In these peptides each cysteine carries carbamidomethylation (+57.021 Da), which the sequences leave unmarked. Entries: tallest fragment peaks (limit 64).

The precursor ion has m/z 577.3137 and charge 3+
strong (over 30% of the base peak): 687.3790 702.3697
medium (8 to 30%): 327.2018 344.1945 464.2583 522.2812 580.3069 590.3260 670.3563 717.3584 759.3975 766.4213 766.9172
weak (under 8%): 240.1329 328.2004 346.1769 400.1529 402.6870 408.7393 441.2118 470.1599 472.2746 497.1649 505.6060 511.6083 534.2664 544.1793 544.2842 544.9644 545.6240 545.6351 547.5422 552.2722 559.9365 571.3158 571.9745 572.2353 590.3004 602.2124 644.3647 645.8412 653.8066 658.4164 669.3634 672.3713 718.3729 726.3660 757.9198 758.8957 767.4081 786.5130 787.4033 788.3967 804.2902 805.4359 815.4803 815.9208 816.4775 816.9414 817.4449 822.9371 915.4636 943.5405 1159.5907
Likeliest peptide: PTKPFTDQKPGTSGLR
Certainty: confident, 99%
PTMs: none
Chemical formula: C76H124N22O24
Calculated monoisotopic mass: 1728.9159 Da
Intensity explained: 70%
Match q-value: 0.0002
Residues the ladder does not order: P4-F5, G11-R16
Labelled peaks:
mz,ion
687.3790,y7
702.3697,y13++
344.1945,y7++
717.3584,int PFTDQK
590.3260,y6
766.9172,y14++ iso1
522.2812,b9++
766.4213,y14++
327.2018,b3
670.3563,y7-NH3
580.3069,y11++
787.4033,b7
669.3634,y7-H2O
915.4636,b8
328.2004,y3-NH3
472.2746,y9++
817.4449,y15++ iso1
346.1769,int PFT
815.4803,y8
943.5405,y9
571.3158,b5
590.3004,b11-H2O++
672.3713,b6
816.9414,y15++
544.9644,y15+++
1159.5907,y11

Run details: This sample is of Adineta vaga origin. The sample: material: whole animal soluble protein extract. Proteolytic enzyme: trypsin. The mass spectrometer was timsTOF Pro.